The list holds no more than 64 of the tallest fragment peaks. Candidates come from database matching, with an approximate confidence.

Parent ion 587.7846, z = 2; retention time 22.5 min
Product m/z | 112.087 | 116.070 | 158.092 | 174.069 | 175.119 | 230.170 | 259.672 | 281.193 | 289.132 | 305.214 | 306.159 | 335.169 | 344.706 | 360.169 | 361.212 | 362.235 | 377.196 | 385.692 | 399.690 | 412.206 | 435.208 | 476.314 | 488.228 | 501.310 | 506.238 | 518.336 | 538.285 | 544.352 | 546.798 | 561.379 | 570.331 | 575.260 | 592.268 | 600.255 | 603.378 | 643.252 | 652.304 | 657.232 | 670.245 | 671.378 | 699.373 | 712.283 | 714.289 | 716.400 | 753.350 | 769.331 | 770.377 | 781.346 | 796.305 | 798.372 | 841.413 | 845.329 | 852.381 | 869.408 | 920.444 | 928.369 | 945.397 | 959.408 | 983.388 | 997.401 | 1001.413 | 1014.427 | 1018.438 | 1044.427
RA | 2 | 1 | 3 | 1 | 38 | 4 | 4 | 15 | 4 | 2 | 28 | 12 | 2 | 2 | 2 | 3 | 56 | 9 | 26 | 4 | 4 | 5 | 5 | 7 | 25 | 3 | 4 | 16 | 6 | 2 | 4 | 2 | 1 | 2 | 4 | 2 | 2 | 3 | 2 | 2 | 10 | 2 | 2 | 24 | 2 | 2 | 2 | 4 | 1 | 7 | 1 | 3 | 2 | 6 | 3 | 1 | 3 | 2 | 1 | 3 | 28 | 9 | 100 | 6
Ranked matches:
  (+304.21)-GRC(+47.98)EAMR, strong, 90%
PTMs: a TMTpro tag on the N-terminus and trioxidation on C3 | Matched intensity: 43% | Bond coverage: 6 of 6 | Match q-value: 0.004 | Neutral mass: 1173.555 Da
Fragment annotation: 112.09 -> imm(R-NH3); 158.09 -> y1-NH3; 175.12 -> y1; 289.13 -> y2-NH3; 305.21 -> intact tag; 306.16 -> y2; 360.17 -> y3-NH3; 362.24 -> b1; 377.20 -> y3; 399.69 -> b4 2+; 435.21 -> b5 2+; 488.23 -> y4-H2O; 501.31 -> b2-NH3; 506.24 -> y4; 518.34 -> b2; 652.30 -> b3-NH3; 657.23 -> y5; 770.38 -> a4; 781.35 -> b4-NH3; 796.31 -> y6-NH3; 798.37 -> b4; 841.41 -> a5; 852.38 -> b5-NH3; 869.41 -> b5

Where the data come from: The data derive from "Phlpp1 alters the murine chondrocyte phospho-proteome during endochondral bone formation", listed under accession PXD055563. The sample material stems from Mus musculus. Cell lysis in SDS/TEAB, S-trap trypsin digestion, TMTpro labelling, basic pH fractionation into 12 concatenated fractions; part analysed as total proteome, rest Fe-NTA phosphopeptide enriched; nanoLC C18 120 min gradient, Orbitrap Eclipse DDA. The sample: material: chondrocytes; extract: total protein (unenriched); fraction: 01. Digestion of the proteins employed trypsin.